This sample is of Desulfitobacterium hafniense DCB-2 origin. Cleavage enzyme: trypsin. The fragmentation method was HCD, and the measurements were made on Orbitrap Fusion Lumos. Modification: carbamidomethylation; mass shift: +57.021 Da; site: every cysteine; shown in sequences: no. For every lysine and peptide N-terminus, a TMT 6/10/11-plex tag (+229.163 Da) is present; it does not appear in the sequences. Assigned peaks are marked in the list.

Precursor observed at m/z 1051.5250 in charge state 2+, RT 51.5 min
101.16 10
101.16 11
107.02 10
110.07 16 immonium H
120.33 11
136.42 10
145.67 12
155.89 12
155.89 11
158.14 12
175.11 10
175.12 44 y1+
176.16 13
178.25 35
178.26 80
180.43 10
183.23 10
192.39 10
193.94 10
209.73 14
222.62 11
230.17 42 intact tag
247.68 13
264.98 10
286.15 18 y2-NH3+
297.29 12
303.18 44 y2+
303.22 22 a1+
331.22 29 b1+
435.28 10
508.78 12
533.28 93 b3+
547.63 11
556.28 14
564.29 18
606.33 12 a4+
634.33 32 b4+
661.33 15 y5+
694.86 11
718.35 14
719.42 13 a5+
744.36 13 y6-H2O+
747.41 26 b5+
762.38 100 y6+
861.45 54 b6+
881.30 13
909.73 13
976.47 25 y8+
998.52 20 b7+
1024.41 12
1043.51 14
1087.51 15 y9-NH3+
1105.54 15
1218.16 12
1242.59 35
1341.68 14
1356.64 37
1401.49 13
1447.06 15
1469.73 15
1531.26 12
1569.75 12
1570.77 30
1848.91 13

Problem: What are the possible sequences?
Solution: TSDTLNHQVDTTQEQR, probability 0.99